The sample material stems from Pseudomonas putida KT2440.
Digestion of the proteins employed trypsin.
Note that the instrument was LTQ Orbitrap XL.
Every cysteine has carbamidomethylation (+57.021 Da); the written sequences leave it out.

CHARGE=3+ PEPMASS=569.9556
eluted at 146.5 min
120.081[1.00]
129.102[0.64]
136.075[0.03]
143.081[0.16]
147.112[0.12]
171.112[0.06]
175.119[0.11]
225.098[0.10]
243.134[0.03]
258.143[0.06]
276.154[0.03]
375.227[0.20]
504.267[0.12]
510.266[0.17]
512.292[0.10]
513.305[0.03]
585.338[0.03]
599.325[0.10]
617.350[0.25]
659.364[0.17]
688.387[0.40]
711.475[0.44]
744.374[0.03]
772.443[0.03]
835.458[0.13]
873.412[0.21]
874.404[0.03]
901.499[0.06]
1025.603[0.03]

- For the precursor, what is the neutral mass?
  1706.845 Da, i.e. (m/z − 1.00728) × 3.

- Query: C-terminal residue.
  Lysine, K.

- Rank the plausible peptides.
  * AALKEACEFALEVEK: high

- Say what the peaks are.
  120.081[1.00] [immonium F]
129.102[0.64] [y1-H2O]
136.075[0.03] [none]
143.081[0.16] [b2]
147.112[0.12] [y1]
171.112[0.06] [none]
175.119[0.11] [none]
225.098[0.10] [none]
243.134[0.03] [LE internal]
258.143[0.06] [y2-H2O]
276.154[0.03] [y2]
375.227[0.20] [y3]
504.267[0.12] [y4]
510.266[0.17] [none]
512.292[0.10] [none]
513.305[0.03] [b5]
585.338[0.03] [none]
599.325[0.10] [none]
617.350[0.25] [y5]
659.364[0.17] [none]
688.387[0.40] [y6]
711.475[0.44] [none]
744.374[0.03] [b7]
772.443[0.03] [none]
835.458[0.13] [y7]
873.412[0.21] [b8]
874.404[0.03] [none]
901.499[0.06] [none]
1025.603[0.03] [none]
Further peaks fit a co-eluting peptide: HSLTAPAQELFHSLR, 3+, precursor 569.64. Ions: y1 175.119, b2 225.098, b5 510.266, y4 512.292, y5 659.364, y6 772.443